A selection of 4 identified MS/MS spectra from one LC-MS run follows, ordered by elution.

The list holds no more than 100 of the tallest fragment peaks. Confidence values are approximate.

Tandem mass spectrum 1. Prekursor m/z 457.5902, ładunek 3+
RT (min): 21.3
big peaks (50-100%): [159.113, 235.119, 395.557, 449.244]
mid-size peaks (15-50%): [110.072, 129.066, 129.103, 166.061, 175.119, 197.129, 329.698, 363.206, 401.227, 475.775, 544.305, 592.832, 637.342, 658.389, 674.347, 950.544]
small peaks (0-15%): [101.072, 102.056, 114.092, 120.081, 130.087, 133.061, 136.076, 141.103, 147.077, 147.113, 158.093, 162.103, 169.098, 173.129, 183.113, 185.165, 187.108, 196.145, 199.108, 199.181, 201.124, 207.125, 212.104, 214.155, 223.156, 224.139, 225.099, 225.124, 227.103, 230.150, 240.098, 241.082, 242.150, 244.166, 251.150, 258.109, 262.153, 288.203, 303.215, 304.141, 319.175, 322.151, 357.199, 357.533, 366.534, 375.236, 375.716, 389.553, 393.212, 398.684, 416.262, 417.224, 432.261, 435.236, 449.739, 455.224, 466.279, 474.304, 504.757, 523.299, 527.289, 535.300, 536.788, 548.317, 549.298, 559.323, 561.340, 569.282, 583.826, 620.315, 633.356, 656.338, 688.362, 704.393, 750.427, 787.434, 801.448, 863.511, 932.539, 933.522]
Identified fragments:
mz,ion
159.113,a2
395.557,y10^3+
235.119,int. PH
175.119,y1
544.305,y9^2+
363.206,y9^3+
950.544,y8
110.072,imm(H)
592.832,y10^2+
475.775,y8^2+
197.129,int. VP
637.342,y5
187.108,b2
535.300,y9-18^2+
750.427,y6
136.076,imm(Y)
523.299,y4
207.125,int. PH-28
173.129,int. SI-28
435.236,int. PHSI
583.826,y10-18^2+
262.153,y4^2+
863.511,y7
201.124,int. SI
620.315,y5-17
225.099,int. HS
375.716,y6^2+
319.175,y5^2+
322.151,int. PHS
466.279,y3
932.539,y8-18
303.215,y2
933.522,y8-17
432.261,y7^2+
158.093,y1-17
548.317,int. PHSII
169.098,b2-18
183.113,int. SI-18
304.141,int. PHS-18
633.356,y11-18^2+
Assignment: SVPHSIINGYKR
P(correct): 0.99
Matched intensity: 56%

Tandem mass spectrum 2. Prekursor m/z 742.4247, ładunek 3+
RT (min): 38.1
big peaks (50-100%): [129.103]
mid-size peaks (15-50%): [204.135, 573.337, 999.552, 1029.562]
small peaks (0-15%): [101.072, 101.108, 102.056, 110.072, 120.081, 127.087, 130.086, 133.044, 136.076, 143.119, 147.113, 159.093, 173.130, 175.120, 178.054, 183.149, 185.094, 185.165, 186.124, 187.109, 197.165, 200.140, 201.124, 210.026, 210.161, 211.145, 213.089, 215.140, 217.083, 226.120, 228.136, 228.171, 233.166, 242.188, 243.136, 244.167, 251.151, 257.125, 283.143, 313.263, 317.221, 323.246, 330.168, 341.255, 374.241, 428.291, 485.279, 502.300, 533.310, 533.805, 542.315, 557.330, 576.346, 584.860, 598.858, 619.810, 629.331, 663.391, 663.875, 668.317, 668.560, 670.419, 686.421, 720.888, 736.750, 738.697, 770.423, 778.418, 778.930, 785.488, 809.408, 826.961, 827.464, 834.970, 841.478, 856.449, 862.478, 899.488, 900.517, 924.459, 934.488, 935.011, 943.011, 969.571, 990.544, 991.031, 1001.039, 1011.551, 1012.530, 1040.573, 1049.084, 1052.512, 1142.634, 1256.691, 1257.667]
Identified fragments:
mz,ion
129.103,y1-18
999.552,y19^2+
204.135,y2
573.337,y6
1029.562,y10
900.517,y9
686.421,y7
943.011,y18^2+
736.750,parent-17^3+
374.241,y4
1049.084,y20^2+
341.255,b3
228.171,b2
785.488,y8
147.113,y1
770.423,b14^2+
200.140,int. LN-28
720.888,b13^2+
542.315,b10^2+
969.571,b9
211.145,b2-17
186.124,y2-18
1256.691,y12
1142.634,y11
502.300,y5
102.056,imm(E)
598.858,b11^2+
101.108,a1
130.086,y1-17
670.419,b6
1011.551,b19^2+
834.970,y16^2+
485.279,y5-17
210.161,b2-18
228.136,int. LN
101.072,imm(Q)
841.478,b8
317.221,y3
323.246,b3-18
173.130,int. IS-28
533.805,b10-17^2+
557.330,b5
827.464,b15^2+ 13C
899.488,y17^2+
991.031,y19-17^2+
934.488,y18-17^2+
826.961,b15^2+
243.136,y5-17^2+
201.124,int. IS
428.291,b4
533.310,b10-18^2+
313.263,a3
990.544,y19-18^2+
1040.573,y20-17^2+
778.418,y15^2+
187.109,y2-17
1012.530,y10-17
862.478,b16^2+
330.168,int. ISE
257.125,int. AQG
217.083,int. SE
Assignment: KVISELNGKNIEDVIAQGIGK
P(correct): 0.99
Matched intensity: 75%

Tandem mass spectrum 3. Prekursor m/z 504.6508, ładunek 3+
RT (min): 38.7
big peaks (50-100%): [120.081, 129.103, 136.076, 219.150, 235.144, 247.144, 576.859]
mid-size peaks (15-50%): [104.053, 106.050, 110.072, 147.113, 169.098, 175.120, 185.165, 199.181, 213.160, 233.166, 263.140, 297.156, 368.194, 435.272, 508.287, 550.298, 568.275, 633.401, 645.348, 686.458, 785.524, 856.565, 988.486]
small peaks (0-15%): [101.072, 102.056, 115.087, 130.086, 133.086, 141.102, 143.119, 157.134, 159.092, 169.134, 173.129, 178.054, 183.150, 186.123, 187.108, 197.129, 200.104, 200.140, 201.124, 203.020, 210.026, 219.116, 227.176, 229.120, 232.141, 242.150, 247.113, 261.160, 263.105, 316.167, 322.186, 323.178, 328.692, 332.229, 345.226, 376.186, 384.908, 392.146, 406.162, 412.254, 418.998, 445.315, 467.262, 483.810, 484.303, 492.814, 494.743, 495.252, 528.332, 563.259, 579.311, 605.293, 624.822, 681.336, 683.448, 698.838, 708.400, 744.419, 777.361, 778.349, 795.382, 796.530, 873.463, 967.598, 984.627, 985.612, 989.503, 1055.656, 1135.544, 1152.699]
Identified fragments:
mz,ion
576.859,y12^2+
120.081,imm(F)
247.144,b2
219.150,a2
129.103,y1-18
633.401,y13^2+
686.458,y7
297.156,int. PAQ
856.565,y9
368.194,int. PAQA
147.113,y1
785.524,y8
332.229,y3
101.072,imm(Q)
445.315,y4
1055.656,y11
130.086,y1-17
984.627,y10
492.814,y10^2+
467.262,int. PAQAV
484.303,y10-17^2+
528.332,y11^2+
384.908,y12^3+
1152.699,y12
967.598,y10-17
242.150,int. GAI
Assignment: VFIPAQAVGAIIGKK
P(correct): 0.99
Matched intensity: 45%

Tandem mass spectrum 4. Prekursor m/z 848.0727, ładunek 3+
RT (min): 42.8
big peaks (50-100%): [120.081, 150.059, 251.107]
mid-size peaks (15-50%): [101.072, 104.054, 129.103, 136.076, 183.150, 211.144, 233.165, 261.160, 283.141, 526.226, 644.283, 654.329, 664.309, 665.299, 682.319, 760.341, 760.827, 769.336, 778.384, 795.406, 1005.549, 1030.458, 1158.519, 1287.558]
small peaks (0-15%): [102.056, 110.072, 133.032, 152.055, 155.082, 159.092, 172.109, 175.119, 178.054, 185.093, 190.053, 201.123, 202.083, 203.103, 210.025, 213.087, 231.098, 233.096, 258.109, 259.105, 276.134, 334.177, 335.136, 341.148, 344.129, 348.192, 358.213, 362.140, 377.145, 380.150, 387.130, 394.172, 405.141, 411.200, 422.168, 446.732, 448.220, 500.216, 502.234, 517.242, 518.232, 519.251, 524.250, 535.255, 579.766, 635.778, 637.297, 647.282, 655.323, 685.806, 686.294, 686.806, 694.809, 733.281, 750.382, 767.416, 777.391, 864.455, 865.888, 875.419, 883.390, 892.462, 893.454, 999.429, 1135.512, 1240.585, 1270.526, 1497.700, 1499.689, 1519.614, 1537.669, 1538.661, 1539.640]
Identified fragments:
mz,ion
251.107,y2
150.059,y1
120.081,imm(F)
233.165,a2
769.336,y13^2+
183.150,int. IP-28
795.406,b7
261.160,b2
136.076,imm(Y)
283.141,int. PGQ
760.827,y13-17^2+
211.144,int. IP
101.072,imm(Q)
526.226,int. PGQQD
682.319,b6
665.299,b6-17
104.054,imm(M)
778.384,b7-17
654.329,a6
1005.549,b9
664.309,b6-18
411.200,int. PGQQ
335.136,int. NGY
1538.661,y13 13C
362.140,y3-18
777.391,b7-18
1537.669,y13
892.462,b8
422.168,int. SNGY
213.087,int. ET-18
502.234,b5-17
102.056,imm(E)
377.145,int. DNF
231.098,int. ET
258.109,int. QE
233.096,y2-18
276.134,int. FQ
259.105,int. SNG
767.416,a7
201.123,int. LS
155.082,int. PG
202.083,int. SN
348.192,b3
380.150,y3
203.103,int. ET-28
448.220,int. NGYI
334.177,int. GYI
865.888,y15-17^2+
Assignment: FLSNGYIPIPGQQDKDNFQETM
P(correct): 0.90
Matched intensity: 66%

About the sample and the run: This one is from Homo sapiens. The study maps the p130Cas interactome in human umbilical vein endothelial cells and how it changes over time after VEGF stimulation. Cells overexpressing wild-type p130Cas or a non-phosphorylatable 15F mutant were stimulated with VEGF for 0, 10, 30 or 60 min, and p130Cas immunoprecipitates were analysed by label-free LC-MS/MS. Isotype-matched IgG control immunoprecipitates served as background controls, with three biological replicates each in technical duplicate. Recorded for this sample: strain: HUVEC; material: endothelial cell lysate immunoprecipitate; treatment: VEGF; time: 60 min; extract: control IP (mouse IgG); method: nanoLC-MS/MS Q Exactive, label-free DDA. Dissociation method: HCD.